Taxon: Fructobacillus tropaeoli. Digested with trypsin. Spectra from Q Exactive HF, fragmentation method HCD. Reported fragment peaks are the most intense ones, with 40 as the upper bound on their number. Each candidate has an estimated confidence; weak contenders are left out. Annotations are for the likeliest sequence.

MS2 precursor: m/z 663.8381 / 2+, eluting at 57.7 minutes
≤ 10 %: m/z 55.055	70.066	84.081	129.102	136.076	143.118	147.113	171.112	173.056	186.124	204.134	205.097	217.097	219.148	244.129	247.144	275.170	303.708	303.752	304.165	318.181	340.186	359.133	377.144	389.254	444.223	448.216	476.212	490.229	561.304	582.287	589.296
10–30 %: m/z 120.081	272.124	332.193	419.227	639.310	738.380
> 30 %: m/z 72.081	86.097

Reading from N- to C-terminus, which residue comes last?
Lysine, written K.

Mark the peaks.
y_1 147.113; y_2 204.134; y_3 275.170; y_4 332.193; y_5 419.227; y_6 582.287; y_7 639.310; y_8 738.380; b_2 173.056; b_3 272.124; b_5 476.212; b_6 589.296; y_1-18 129.102; y_2-18 186.124; a_3 244.129; a_5 448.216; a_6 561.304; int. GI-28 143.118; int. GI 171.112; int. FG 205.097; int. VF-28 219.148; int. VF 247.144; int. VFG 304.165; int. FGI 318.181; V immonium 72.081; K-17 immonium 84.081; L/I immonium 86.097; F immonium 120.081; Y immonium 136.076

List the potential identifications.
GDVFGIVGYSGAGK
How sure: almost certain

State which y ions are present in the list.
y1, y2, y3, y4, y5, y6, y7 and y8.

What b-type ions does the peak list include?
b2, b3, b5 and b6.